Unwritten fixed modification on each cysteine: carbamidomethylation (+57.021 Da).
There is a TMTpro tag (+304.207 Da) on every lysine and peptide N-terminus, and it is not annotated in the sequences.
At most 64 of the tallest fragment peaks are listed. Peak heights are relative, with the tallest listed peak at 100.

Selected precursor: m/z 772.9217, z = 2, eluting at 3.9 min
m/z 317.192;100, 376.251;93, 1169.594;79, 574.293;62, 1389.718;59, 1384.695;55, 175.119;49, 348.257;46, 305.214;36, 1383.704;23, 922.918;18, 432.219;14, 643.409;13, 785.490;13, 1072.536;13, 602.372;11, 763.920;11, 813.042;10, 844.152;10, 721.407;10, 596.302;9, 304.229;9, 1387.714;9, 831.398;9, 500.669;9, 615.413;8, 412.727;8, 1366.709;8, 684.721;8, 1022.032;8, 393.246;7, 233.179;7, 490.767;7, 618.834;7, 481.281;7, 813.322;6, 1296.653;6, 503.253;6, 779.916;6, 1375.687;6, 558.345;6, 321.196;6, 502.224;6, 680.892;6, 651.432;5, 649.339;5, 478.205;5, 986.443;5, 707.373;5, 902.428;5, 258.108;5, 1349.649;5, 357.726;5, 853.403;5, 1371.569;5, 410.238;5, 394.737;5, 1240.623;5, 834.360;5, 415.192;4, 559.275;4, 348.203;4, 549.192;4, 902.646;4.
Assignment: APGLAAADAADAAR
How sure: 99%
Formula: C59[13C]7H110N18[15N]2O22
Calculated monoisotopic mass: 1543.8279 Da
Precursor mass error: +0.6 ppm
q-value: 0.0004
Protein: Membrane-associated guanylate kinase, WW and PDZ domain-containing protein 2 (MAGI2, Q86UL8)
Protein positions: 1349-1362
Residues whose order the peaks leave open: G3-L4, A7-D8
Assignments: y1 = 175.119, y3 = 317.192, y4 = 432.219, y5 = 503.253, y6 = 574.293, y9 = 831.398, y10 = 902.428, y12 = 1072.536, y13 = 1169.594, b1 = 376.251, b4 = 643.409, b6 = 785.490, y4-NH3 = 415.192, a1 = 348.257, a4 = 615.413, parent-H2O^2+ = 763.920, internal AAD = 258.108, internal PGLAA = 410.238, tag ion = 305.214

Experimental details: Species of origin: Homo sapiens. Experimental condition: run type: fraction series; material: spinal cord tissue; extract: high-pH reversed-phase peptide fraction; fraction: 57. Proteins were proteolysed with trypsin. MS instrument: Orbitrap Astral | fragmentation: HCD.